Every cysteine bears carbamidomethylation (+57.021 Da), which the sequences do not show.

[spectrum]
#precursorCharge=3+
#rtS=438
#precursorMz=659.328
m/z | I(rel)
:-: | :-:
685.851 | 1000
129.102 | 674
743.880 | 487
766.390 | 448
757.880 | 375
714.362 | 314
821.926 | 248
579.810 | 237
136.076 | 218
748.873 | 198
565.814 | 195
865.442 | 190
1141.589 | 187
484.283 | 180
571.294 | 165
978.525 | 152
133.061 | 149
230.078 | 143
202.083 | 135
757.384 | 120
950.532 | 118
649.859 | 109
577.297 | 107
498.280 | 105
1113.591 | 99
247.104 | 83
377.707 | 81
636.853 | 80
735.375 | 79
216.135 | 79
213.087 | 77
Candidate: VGGNRGRGQIYPDGSKSNN - very high
Modified residues: none; Formula: C80H130N30O29; Calculated monoisotopic mass: 1974.9620 Da; Matched intensity: 70%; Bonds covered: 9 of 18; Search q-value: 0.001; Order not shown by the fragments: V1-G8, Q9-I10, P12-D13
Ion assignments: y1 = 133.061, y2 = 247.104, b8^2+ = 377.707, b10^2+ = 498.280, b11^2+ = 579.810, b13^2+ = 685.851, b14^2+ = 714.362, b15^2+ = 757.880, b16^2+ = 821.926, b17^2+ = 865.442, y2-17 = 230.078, b10-17 = 978.525, b11-17 = 1141.589, b11-17^2+ = 571.294, b15-18^2+ = 748.873, a2 = 129.102, int(SN) = 202.083, int(PD) = 213.087, int(SK) = 216.135, imm(Y) = 136.076

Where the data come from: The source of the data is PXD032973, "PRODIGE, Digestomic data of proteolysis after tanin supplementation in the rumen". Derived from Medicago x varia. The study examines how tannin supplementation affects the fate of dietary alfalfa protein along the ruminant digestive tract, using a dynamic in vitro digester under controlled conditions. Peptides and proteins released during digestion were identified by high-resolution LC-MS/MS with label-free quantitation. Peptides from in vitro digestion extracted as in published meat-digestion protocol; identification by high-resolution LC-MS/MS (LTQ Orbitrap Velos, Q Exactive HF), label-free quantitation of peptidomic and proteomic data. The analysis was done without digesting the sample with a protease.